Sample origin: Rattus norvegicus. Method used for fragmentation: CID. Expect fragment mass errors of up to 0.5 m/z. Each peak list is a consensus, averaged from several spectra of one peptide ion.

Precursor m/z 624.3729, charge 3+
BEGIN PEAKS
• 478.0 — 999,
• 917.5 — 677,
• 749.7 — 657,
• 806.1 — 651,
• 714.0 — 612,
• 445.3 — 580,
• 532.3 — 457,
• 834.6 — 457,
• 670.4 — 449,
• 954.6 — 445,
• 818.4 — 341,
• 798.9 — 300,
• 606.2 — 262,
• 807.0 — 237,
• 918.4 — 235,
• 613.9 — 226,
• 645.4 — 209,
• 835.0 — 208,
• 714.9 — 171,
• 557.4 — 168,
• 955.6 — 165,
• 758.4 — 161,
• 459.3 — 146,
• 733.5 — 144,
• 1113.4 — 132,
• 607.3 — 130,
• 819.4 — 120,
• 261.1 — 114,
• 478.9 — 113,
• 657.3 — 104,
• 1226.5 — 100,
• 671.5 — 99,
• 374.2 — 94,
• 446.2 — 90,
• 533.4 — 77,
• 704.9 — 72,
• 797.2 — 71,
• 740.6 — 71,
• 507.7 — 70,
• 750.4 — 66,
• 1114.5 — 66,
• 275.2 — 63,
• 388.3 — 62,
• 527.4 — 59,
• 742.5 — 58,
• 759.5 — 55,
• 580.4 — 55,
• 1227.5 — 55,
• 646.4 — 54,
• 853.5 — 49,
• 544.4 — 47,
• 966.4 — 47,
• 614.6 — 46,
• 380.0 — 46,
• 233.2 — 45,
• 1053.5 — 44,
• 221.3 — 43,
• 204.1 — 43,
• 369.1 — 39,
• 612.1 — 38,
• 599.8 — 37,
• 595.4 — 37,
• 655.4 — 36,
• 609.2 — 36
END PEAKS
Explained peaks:
y2 +GK: 204.1
y3 +A: 275.2
y4 +L: 388.3
y5 +G: 445.3
y6 +S: 532.3
y7 +L: 645.4
y8 +I: 758.4
y10 +PV: 954.6
y10^2+: 478.0
y11^2+ +V: 527.4
y15^2+: 749.7
y16^2+ +L: 806.1
b2 +FI: 261.1
b3 +L: 374.2
b6 +PPS: 655.4
b7 +Y: 818.4
b8 +V: 917.5
b8^2+: 459.3
b9^2+ +P: 507.7
b10^2+ +V: 557.4
b11^2+ +I: 613.9
b12^2+ +L: 670.4
b13^2+ +S: 714.0
b14^2+ +G: 742.5
b15^2+ +L: 798.9
b16^2+ +A: 834.6
y17-18^2+: 853.5
b13-18^2+: 704.9
b14-18^2+: 733.5
a2: 233.2
y5 M+1: 446.2
y6 M+1: 533.4
y7 M+1: 646.4
y8 M+1: 759.5
b7 M+1: 819.4
b8 M+1: 918.4
y10 M+1: 955.6
Plausible peptides:
#1 FILPPSYVPVILSGLAGK 99%
Calculated monoisotopic mass: 1870.0968 Da; Intensity explained: 79%; Cleavages seen: 13 of 17; From protein: UDP-glucuronosyltransferase 2B2 (Ugt2b, P08541); Species: Rattus norvegicus; Order not shown by the fragments: F1-I2, P4-S6, G17-K18